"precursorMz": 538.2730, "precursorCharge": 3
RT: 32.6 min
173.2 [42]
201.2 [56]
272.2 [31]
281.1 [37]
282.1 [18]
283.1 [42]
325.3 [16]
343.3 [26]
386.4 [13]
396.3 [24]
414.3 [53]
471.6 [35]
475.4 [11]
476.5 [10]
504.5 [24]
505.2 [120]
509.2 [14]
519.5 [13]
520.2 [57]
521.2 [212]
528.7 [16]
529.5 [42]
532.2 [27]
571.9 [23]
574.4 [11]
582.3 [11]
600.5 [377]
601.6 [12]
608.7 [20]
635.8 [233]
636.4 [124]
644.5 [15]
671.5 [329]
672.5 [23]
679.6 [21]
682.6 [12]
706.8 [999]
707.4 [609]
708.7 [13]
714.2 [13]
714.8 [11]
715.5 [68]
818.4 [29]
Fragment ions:
  636.4 y_5
  571.9 y_9^2+
  600.5 y_10^2+
  635.8 y_11^2+
  706.8 y_13^2+
  201.2 b_2
  343.3 b_4
  414.3 b_5
  396.3 b_5-H2O
  173.2 a_2
  671.5 y_12^2+ or b_13^2+
Interpretation: SLAAAGYDVEK[Label:13C(6)15N(2)]NNSR[Label:13C(6)15N(4)]
Estimated confidence: 0.99
Alternatives: -
Chemical formula: C54[13C]12H107N15[15N]6O25 | Theoretical neutral mass: 1611.7972 Da | Precursor mass error: +0.0 ppm | Explained intensity: 59% | Bonds covered: 5 of 14 | Taxon: Mus musculus | Stretches of unproven order: S1-L2, Y7-E10, K11-R15

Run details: The sample is from Mus musculus. Streptavidin-aptamer tagged RNA bait on streptavidin beads, incubated with SILAC MIN6 lysate (heavy: Pax6os1; light: Slc16a1 3' UTR control), biotin elution; Orbitrap Fusion LC-MS/MS. Recorded for this sample: strain: MIN6; material: cell lysate; treatment: RNA pull-down; bait: Pax6os1 (heavy) mixed with Slc16a1 3' UTR control (light). Digestion enzyme: trypsin. Measured on Orbitrap Fusion (CID). Fragment masses are of low resolution, good to about 0.5 m/z.